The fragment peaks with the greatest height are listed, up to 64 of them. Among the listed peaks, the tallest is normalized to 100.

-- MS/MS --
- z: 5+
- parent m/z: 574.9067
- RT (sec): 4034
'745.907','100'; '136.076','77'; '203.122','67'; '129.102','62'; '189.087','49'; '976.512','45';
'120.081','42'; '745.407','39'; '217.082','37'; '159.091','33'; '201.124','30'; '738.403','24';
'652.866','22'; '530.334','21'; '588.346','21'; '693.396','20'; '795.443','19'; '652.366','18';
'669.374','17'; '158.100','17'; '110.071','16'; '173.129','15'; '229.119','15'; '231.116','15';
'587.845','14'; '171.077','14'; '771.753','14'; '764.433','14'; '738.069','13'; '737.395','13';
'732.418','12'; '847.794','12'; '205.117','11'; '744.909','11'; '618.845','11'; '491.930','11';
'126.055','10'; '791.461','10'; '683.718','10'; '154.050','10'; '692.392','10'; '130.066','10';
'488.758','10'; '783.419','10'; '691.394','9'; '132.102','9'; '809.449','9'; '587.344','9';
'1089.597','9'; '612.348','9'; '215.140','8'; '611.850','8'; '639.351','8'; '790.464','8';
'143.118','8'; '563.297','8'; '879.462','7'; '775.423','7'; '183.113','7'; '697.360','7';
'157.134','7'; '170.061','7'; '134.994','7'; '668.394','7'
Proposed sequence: SELDLTYGNRYKNVKLPDAYERLI
Conf.: 0.99
PTMs: none
Chemical formula: C129H204N34O40
Calculated mass: 2869.4974 Da
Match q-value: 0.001
Protein match: Glucose-6-phosphate 1-dehydrogenase (G6PD, P11413)
Position in protein: 418-441
Order not shown by the fragments: S1-E2, G8-K15, E21-L23
Fragment annotation:
132.102 y1
136.076 immonium Y
189.087 a2
217.082 b2
488.758 y8(2+)
530.334 y4
683.718 y17(3+)
693.396 y5
738.069 y18(3+)
738.403 y18(3+)+i
764.433 y6
771.753 y19(3+)
809.449 y20(3+)
847.794 y21(3+)
879.462 y7
976.512 y8
1089.597 y9

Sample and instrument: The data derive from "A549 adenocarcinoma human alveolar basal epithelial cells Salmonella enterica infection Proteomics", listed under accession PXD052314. The study's record names Escherichia coli and Homo sapiens. The sample: strain: A549; material: cells. Note that the peptides were measured with no protease digestion. Fragmentation: HCD; instrument: Orbitrap Exploris 480.